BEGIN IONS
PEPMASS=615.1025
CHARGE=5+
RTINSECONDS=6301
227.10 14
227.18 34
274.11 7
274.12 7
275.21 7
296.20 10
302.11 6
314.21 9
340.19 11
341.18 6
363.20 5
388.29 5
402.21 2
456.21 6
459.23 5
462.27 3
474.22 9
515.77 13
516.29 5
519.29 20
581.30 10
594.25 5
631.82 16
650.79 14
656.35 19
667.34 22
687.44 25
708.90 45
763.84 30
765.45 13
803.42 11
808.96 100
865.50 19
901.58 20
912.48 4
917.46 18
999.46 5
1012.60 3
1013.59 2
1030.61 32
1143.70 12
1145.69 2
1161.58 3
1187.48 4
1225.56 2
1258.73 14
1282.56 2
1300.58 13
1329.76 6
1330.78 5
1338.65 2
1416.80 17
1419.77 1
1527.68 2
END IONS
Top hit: DWGWKHDFDLPELVATMLNFHGVSTR
Estimated confidence: 99%
Precursor mass error: +0.1 ppm
Share of listed intensity explained: 35%
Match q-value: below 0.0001
Source protein: L-threonine 3-dehydrogenase, mitochondrial (Tdh, Q8K3F7)
Residues whose order the peaks leave open: D1-W2, G3-D9, P11-E12, L13-V14, S24-R26
Ions assigned: a2 at 274.12, b2 at 302.11, int LPE at 340.19, y3 at 363.20, y7^2 at 402.21, y8^2 at 459.23, y4 at 462.27, y9^2 at 515.77, y5 at 519.29, y10^2 at 581.30, b9^2 at 594.25, y11^2 at 631.82, b10^2 at 650.79, y6 at 656.35, y12^2 at 667.34, b12^2 at 763.84, y7 at 803.42, y8 at 917.46, y10 at 1161.58, b10-18 at 1282.56, b10 at 1300.58
Further peaks fit a co-eluting peptide: ILSISADIETIGEILKK (3+), giving b2 at 227.18, y2 at 275.21, b3 at 314.21, y3 at 388.29, y6 at 687.44, y8 at 901.58, y9 at 1030.61, y10 at 1143.70, y11 at 1258.73, y12 at 1329.76, y13 at 1416.80

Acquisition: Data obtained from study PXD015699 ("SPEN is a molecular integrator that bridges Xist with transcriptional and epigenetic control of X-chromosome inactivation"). Species sampled: Mus musculus. Enzyme: trypsin. Acquisition: HCD on Q Exactive HF-X.